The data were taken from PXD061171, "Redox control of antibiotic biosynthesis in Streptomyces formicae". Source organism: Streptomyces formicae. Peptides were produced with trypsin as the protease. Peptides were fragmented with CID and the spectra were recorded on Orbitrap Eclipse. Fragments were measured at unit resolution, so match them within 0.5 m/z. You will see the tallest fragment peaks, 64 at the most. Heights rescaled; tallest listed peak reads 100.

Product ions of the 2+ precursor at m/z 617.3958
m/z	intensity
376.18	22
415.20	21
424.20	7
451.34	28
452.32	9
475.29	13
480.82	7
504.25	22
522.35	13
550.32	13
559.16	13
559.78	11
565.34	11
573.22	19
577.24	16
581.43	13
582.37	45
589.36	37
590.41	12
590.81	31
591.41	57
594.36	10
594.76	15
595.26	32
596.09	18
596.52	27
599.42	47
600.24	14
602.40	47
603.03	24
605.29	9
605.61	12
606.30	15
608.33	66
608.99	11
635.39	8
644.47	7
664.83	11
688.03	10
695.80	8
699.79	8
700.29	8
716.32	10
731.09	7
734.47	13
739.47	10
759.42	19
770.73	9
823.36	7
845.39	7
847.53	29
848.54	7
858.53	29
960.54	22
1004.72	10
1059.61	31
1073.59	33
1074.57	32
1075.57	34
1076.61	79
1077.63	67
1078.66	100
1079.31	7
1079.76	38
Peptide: [TMTpro]-AVTGTLLVR
Assignment confidence: 90%
Other contenders: none found
PTMs: a TMTpro tag on the N-terminus | Chemical formula: C49[13C]7H101N13[15N]2O15 | Error: -0.5 ppm | Backbone bonds with an ion: 6 of 8 | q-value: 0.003 | Protein match: Argininosuccinate synthase (argG, A0A291QN92) | Position in protein: 108-116 | Protein's organism: Streptomyces formicae | Residues whose order the peaks leave open: T3-T5
Peak annotations: {"b1": 376.18, "b2": 475.29, "precursor-H2O++": 608.33, "b5-H2O": 716.32, "b5": 734.47, "y7": 759.42, "b6": 847.53, "b6 isotope": 848.54, "y8": 858.53, "b7": 960.54, "b8": 1059.61}